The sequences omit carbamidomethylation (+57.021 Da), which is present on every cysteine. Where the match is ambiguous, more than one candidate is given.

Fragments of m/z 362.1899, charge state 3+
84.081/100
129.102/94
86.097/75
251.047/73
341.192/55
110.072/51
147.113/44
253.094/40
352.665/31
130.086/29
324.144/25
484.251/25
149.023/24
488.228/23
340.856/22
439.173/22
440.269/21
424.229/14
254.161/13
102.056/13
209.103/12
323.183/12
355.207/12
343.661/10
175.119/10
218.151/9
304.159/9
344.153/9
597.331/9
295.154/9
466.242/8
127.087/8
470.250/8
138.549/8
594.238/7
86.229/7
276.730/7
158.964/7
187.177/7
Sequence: RPSM[Oxidation]IEHAK
Reliability: very high
Mods: oxidation on M4; Chemical formula: C45H77N15O14S; Precursor error: -1.5 ppm; Cleavages seen: 7 of 8; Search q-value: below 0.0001; From protein: Trehalose-6-phosphate synthase (100120006, A0A7M7IZH9); Position in protein: 652-660; Residues the ladder does not order: R1-P2
Assignments:
- imm(K-NH3), 84.081
- imm(L/I), 86.097
- imm(E), 102.056
- imm(H), 110.072
- y1-H2O, 129.102
- y1-NH3, 130.086
- y1, 147.113
- y2, 218.151
- b2, 254.161
- b3-H2O, 323.183
- parent-CH4SO^3+, 340.856
- b3, 341.192
- y3, 355.207
- b4-CH4SO, 424.229
- y4-H2O, 466.242
- y4, 484.251
- b4, 488.228
- y5, 597.331

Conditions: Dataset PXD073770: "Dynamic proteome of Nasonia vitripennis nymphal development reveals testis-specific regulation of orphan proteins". Organism: Nasonia vitripennis. The protease here was trypsin. Instrument of acquisition: Q Exactive HF.